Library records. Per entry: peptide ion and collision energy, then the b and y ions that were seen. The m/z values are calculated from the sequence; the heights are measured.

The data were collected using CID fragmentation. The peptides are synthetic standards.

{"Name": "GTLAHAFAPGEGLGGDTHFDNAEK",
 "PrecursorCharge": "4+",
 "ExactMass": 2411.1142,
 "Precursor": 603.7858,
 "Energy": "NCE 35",
 "mz": [174.0999, 272.1605, 276.1505, 276.1554, 287.4681, 321.1506, 343.1976, 347.1925, 349.6847, 359.4930, 362.1690, 378.5001, 385.2032, 397.5073, 430.6985, 433.7296, 435.2020, 454.2091, 461.2354, 462.2403, 480.2565, 481.2223, 497.2233, 516.2305, 526.7616, 538.7358, 548.5814, 551.2936, 555.2723, 567.2465, 572.2604, 576.2624, 595.7573, 611.8144, 621.2832, 640.3251, 652.2993, 680.8101, 689.3170, 698.3621, 714.3276, 723.3308, 726.3493, 745.3313, 752.0223, 756.0102, 769.3992, 773.8420, 776.8732, 785.7048, 822.3685, 845.4026, 857.8870, 866.4519, 923.4734, 931.4212, 961.4374, 966.9398, 976.4503, 1033.4718, 1052.5160, 1076.4644, 1109.5375],
 "rel_int": [1, 1, 1, 1, 1, 1, 1, 1, 1, 1, 2, 1, 3, 1, 1, 2, 2, 2, 2, 4, 1, 5, 2, 2, 18, 2, 100, 2, 9, 8, 13, 4, 47, 2, 1, 6, 5, 28, 1, 4, 3, 2, 1, 4, 9, 1, 28, 9, 1, 1, 15, 1, 1, 1, 1, 1, 1, 1, 1, 1, 1, 1, 1],
 "annotation": ["y3++", "b3", "b6++", "y2", "y7+++", "y8+++", "b4", "y3", "b7++", "y9+++", "y6++", "y10+++", "b8++", "y11+++", "y7++", "b9++", "y12+++", "y13+++", "y4", "b10++", "b5", "y8++", "y14+++", "y15+++", "b11++", "y9++", "y16+++", "b6", "b12++", "y10++", "y17+++", "y5", "y11++", "b13++", "y18+++", "b14++", "y12++", "y13++", "b21+++", "b7", "y21+++", "y6", "b16++", "y14++", "y22+++", "b23+++", "b8", "y15++", "b17++", "y23+++", "y16++", "b18++", "y17++", "b9", "b10", "y18++", "y8", "y19++", "b20++", "b21++", "b11", "y9", "b12"]}

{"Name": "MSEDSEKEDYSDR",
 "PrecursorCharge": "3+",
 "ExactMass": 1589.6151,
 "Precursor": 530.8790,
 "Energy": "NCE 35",
 "mz": [175.1190, 189.0926, 219.0798, 270.6243, 290.1459, 328.1377, 348.1224, 377.1779, 392.6590, 404.1631, 463.1493, 521.2278, 526.1979, 540.2413, 550.1813, 607.7296, 651.2455, 655.2682, 679.2239, 686.7786, 708.7590, 730.2946, 784.3108, 807.3189, 912.4058, 936.3615, 1041.4484, 1051.3884, 1128.4803, 1214.4518, 1243.5073, 1372.5499],
 "rel_int": [4, 1, 14, 2, 2, 2, 2, 14, 3, 1, 6, 12, 1, 16, 2, 2, 1, 9, 4, 100, 3, 2, 7, 2, 1, 1, 1, 1, 1, 1, 1, 1],
 "annotation": ["y1", "y3++", "b2", "y4++", "y2", "y5++", "b3", "y3", "y6++", "b7++", "b4", "y8++", "b9++", "y4", "b5", "b10++", "b11++", "y5", "b6", "y11++", "b12++", "y12++", "y6", "b7", "y7", "b8", "y8", "b9", "y9", "b10", "y10", "y11"]}

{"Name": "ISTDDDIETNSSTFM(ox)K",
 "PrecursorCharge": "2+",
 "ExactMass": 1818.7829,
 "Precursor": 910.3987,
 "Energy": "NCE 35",
 "mz": [294.1482, 302.1711, 417.1980, 441.2166, 530.7344, 532.2249, 542.2643, 587.2764, 629.2963, 647.2519, 702.3034, 716.3284, 759.8168, 760.3359, 810.3407, 830.3713, 853.8567, 889.3785, 931.4189, 990.4262, 1060.4615, 1104.4691, 1173.5457, 1191.5012, 1278.5332, 1288.5725, 1379.5809, 1403.5995, 1518.6265, 1526.6493, 1619.6741, 1673.6847],
 "rel_int": [4, 1, 4, 11, 1, 7, 16, 1, 36, 17, 1, 29, 2, 19, 19, 30, 11, 19, 65, 6, 100, 7, 26, 6, 4, 17, 2, 12, 7, 2, 3, 3],
 "annotation": ["y2", "b3", "b4", "y3", "y9++", "b5", "y4", "y10++", "y5", "b6", "y12++", "y6", "y13++", "b7", "y14++", "y7", "y15++", "b8", "y8", "b9", "y9", "b10", "y10", "b11", "b12", "y11", "b13", "y12", "y13", "b14", "y14", "b15"]}

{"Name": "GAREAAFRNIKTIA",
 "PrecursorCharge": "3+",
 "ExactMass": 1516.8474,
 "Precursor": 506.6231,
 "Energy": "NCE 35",
 "mz": [143.0871, 203.1390, 216.6445, 243.1270, 273.1865, 278.6455, 285.1670, 304.1867, 330.2080, 352.1797, 408.2585, 414.2096, 430.2303, 432.2816, 481.7927, 485.2467, 487.2518, 517.3113, 543.7938, 545.3657, 552.8298, 556.2838, 607.8412, 617.3511, 658.3651, 659.4086, 695.4017, 703.3522, 714.9072, 815.5098, 859.4533, 973.4962, 1086.5803, 1104.6523],
 "rel_int": [1, 4, 1, 1, 1, 1, 1, 1, 1, 1, 1, 3, 4, 1, 1, 7, 5, 1, 10, 1, 12, 1, 100, 2, 15, 3, 1, 2, 4, 1, 1, 1, 1, 1],
 "annotation": ["b3++", "y2", "y4++", "b5++", "y5++", "b6++", "b3", "y3", "y6++", "b7++", "y7++", "b4", "b8++", "y4", "y8++", "b5", "b9++", "y9++", "b10++", "y5", "y10++", "b6", "b11++", "y11++", "b12++", "y6", "y12++", "b7", "b13++", "y7", "b8", "b9", "b10", "y10"]}

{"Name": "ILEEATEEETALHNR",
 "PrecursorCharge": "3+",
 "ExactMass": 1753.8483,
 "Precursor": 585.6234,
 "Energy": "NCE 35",
 "mz": [175.1190, 213.6140, 227.1754, 270.1561, 289.1619, 356.1985, 356.2180, 420.7198, 426.2208, 485.2411, 485.2606, 539.3049, 549.7623, 556.2977, 600.2862, 610.3420, 635.8047, 657.3454, 700.3260, 711.3896, 733.8541, 764.8474, 786.3880, 790.8755, 821.3893, 840.4323, 915.4305, 969.4749, 1044.4731, 1098.5175, 1199.5651, 1216.5580],
 "rel_int": [1, 1, 5, 1, 1, 1, 1, 1, 1, 2, 2, 1, 1, 1, 4, 1, 4, 1, 13, 1, 1, 100, 1, 1, 8, 1, 1, 1, 1, 1, 1, 1],
 "annotation": ["y1", "y3++", "b2", "y4++", "y2", "y6++", "b3", "y7++", "y3", "y8++", "b4", "y4", "y9++", "b5", "y10++", "y5", "y11++", "b6", "y12++", "y6", "b13++", "y13++", "b7", "b14++", "y14++", "y7", "b8", "y8", "b9", "y9", "y10", "b11"]}

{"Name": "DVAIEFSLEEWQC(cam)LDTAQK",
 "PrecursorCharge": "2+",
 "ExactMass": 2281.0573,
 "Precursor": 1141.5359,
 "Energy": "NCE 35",
 "mz": [346.2085, 399.2238, 447.2562, 528.2664, 562.2831, 639.7928, 675.3348, 675.3672, 704.3141, 760.8561, 762.3668, 804.3721, 835.3978, 875.4509, 942.4276, 963.4564, 1004.4935, 1034.4883, 1084.0225, 1133.5361, 1149.5358, 1278.5784, 1319.6154, 1407.6208, 1447.6740, 1520.7050, 1607.7046, 1607.7369, 1720.7887, 1754.8054, 1835.8157, 1883.8480, 1936.8633, 1996.9321],
 "rel_int": [5, 4, 23, 12, 34, 4, 33, 33, 6, 5, 9, 3, 100, 19, 13, 67, 55, 27, 7, 3, 39, 80, 60, 71, 41, 23, 54, 54, 36, 12, 25, 9, 20, 1],
 "annotation": ["y3", "b4", "y4", "b5", "y5", "y10++", "b6", "y6", "y11++", "y12++", "b7", "y13++", "y7", "b8", "y15++", "y8", "b9", "y17++", "y18++", "b10", "y9", "y10", "b11", "y11", "b12", "y12", "b13", "y13", "b14", "y14", "b15", "y15", "b16", "y16"]}

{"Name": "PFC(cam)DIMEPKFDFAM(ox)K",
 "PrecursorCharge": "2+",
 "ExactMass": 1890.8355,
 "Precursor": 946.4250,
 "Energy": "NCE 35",
 "mz": [294.1482, 365.1853, 405.1591, 500.2520, 512.2537, 520.1860, 559.7541, 564.7733, 627.2807, 630.2936, 633.2701, 633.2883, 686.8356, 690.8018, 744.3491, 764.3106, 764.3360, 774.3491, 824.3644, 893.3532, 902.4440, 990.4059, 999.4968, 1118.5009, 1128.5394, 1259.5798, 1265.5693, 1372.6639, 1380.5963, 1487.6909, 1527.6647, 1598.7018, 1647.7216, 1745.7372],
 "rel_int": [2, 3, 13, 1, 24, 45, 2, 3, 7, 1, 26, 26, 2, 2, 7, 22, 22, 8, 25, 63, 10, 2, 100, 3, 23, 36, 6, 14, 39, 8, 6, 8, 2, 1],
 "annotation": ["y2", "y3", "b3", "y8++", "y4", "b4", "b9++", "y9++", "y5", "y10++", "b5", "b10++", "y11++", "b11++", "y12++", "b6", "b12++", "y6", "y13++", "b7", "y7", "b8", "y8", "b9", "y9", "y10", "b10", "y11", "b11", "y12", "b12", "b13", "y13", "b14"]}

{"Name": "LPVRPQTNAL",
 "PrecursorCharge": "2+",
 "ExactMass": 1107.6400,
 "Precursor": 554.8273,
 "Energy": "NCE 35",
 "mz": [203.1390, 211.1441, 282.1868, 310.2125, 317.1819, 346.2161, 400.2247, 418.2296, 449.7589, 453.7614, 498.2853, 546.2882, 563.3664, 643.3409, 691.4250, 792.4727, 799.4421, 898.5105, 906.5156, 977.5527, 995.5632],
 "rel_int": [8, 8, 2, 7, 3, 1, 3, 9, 2, 66, 100, 2, 1, 37, 25, 18, 23, 21, 25, 15, 10],
 "annotation": ["y2", "b2", "b5++", "b3", "y3", "b6++", "y7++", "y4", "y8++", "b8++", "y9++", "y5", "b5", "y6", "b6", "b7", "y7", "y8", "b8", "b9", "y9"]}

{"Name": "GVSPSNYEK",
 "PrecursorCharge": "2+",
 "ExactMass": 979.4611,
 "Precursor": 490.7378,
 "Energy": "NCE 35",
 "mz": [147.1128, 157.0972, 244.1292, 276.1554, 277.1345, 369.1768, 412.6929, 428.2140, 439.2187, 462.2271, 542.2569, 553.2617, 640.2937, 705.3203, 737.3464, 824.3785, 834.3629],
 "rel_int": [2, 9, 17, 1, 4, 17, 100, 1, 1, 1, 1, 1, 1, 3, 48, 50, 2],
 "annotation": ["y1", "b2", "b3", "y2", "y4++", "y6++", "y7++", "b5", "y3", "y8++", "b6", "y4", "y5", "b7", "y6", "y7", "b8"]}